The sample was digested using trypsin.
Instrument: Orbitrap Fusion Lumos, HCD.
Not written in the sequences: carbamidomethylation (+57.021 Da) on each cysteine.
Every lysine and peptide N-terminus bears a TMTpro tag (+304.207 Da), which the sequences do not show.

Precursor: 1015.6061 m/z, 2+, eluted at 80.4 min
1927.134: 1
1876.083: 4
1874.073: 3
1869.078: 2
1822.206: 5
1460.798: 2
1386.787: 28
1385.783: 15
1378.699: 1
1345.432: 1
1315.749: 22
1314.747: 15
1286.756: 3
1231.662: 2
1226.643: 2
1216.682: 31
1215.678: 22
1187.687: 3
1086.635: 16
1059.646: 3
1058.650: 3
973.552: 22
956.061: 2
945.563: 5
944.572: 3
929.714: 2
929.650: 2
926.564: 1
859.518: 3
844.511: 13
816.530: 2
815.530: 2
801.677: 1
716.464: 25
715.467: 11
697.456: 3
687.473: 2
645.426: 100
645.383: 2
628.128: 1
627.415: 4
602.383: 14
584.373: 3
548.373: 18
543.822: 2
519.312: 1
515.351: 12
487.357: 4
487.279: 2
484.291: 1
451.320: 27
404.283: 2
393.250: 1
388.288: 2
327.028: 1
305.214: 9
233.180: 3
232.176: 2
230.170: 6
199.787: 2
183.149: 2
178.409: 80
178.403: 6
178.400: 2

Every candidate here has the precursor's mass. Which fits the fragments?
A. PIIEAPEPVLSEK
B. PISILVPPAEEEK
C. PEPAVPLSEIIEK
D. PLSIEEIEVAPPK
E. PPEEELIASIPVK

Answer D: PLSIEEIEVAPPK.

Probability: 99%
Peak annotations: 645.426 (y3), 1216.682 (b8 isotope), 451.320 (y1), 716.464 (y4), 1315.749 (y9), 1215.678 (b8), 973.552 (b6), 548.373 (y2), 1086.635 (b7), 1385.783 (b10), 1314.747 (b9), 602.383 (b3), 844.511 (b5), 515.351 (b2), 715.467 (b4), 305.214 (intact tag), 945.563 (a6), 627.415 (y3-18), 487.357 (a2), 1187.687 (a8), 944.572 (y6), 697.456 (b4-18), 584.373 (b3-18), 1286.756 (a9), 687.473 (a4), 815.530 (y5), 926.564 (y6-18)